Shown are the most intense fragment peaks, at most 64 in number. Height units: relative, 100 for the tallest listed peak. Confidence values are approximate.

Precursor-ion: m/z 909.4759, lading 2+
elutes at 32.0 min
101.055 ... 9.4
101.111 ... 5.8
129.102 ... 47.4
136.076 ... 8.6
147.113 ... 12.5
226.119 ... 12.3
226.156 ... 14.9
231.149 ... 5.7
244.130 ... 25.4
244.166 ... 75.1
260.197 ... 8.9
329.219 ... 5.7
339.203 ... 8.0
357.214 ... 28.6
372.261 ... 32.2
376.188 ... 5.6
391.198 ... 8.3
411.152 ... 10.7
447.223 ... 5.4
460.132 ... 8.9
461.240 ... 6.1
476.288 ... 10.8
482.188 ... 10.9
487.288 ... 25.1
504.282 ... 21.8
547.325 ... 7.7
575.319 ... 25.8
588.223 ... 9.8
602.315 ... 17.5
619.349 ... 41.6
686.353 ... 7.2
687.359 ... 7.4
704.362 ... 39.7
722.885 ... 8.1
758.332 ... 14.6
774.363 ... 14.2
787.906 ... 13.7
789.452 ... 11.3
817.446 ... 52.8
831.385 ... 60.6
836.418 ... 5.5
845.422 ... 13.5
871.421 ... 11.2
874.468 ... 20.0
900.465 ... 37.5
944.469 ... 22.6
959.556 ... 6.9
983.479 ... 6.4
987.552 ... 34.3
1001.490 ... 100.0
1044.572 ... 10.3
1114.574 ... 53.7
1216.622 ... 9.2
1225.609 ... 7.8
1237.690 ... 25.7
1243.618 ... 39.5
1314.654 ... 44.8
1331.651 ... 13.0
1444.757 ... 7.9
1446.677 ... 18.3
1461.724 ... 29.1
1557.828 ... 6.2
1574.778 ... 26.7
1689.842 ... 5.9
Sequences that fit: {"KDIFAELGLGGDDDKPK": 0.90}
Elemental formula: C80H128N20O28 | Monoisotopic mass: 1816.9207 Da | Mass error: +9.1 ppm | Matched intensity: 84% | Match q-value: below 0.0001 | Protein match: Small ribosomal subunit protein uS11 (rpsK, B2UNG4) | Position in protein: 44-60 | Protein's organism: Akkermansia muciniphila | Observed mass: 1816.937 Da | Residues whose order the peaks leave open: G11-D12
Matched peaks:
| m/z | ion |
|---|---|
| 147.11 | y1 |
| 244.17 | y2 |
| 372.26 | y3 |
| 487.29 | y4 |
| 602.32 | y5 |
| 774.36 | y7 |
| 831.39 | y8 |
| 944.47 | y9 |
| 1001.49 | y10 |
| 1114.57 | y11 |
| 1243.62 | y12 |
| 1314.65 | y13 |
| 1461.72 | y14 |
| 787.91 | y15^2 |
| 1689.84 | y16 |
| 845.42 | y16^2 |
| 244.13 | b2 |
| 357.21 | b3 |
| 504.28 | b4 |
| 575.32 | b5 |
| 704.36 | b6 |
| 817.45 | b7 |
| 874.47 | b8 |
| 987.55 | b9 |
| 1044.57 | b10 |
| 1216.62 | b12 |
| 1331.65 | b13 |
| 1446.68 | b14 |
| 1574.78 | b15 |
| 836.42 | b16^2 |
| 129.10 | y1-H2O |
| 226.16 | y2-H2O |
| 983.48 | y10-H2O |
| 1225.61 | y12-H2O |
| 226.12 | b2-H2O |
| 339.20 | b3-H2O |
| 686.35 | b6-H2O |
| 329.22 | a3 |
| 476.29 | a4 |
| 547.33 | a5 |
| 789.45 | a7 |
| 959.56 | a9 |
| 900.47 | precursor-H2O^2 |
| 376.19 | internal DIF |
| 447.22 | internal DIFA |
| 461.24 | internal IFAE |

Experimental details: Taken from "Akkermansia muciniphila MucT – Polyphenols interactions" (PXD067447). Source species: Akkermansia muciniphila ATCC BAA-835. The sample: strain: MucT (ATCC BAA-835); material: cells; medium: basal medium; treatment: vehicle control; time: 12 h. Cleaved with trypsin. MS/MS on Orbitrap Exploris 480, fragmentation by HCD.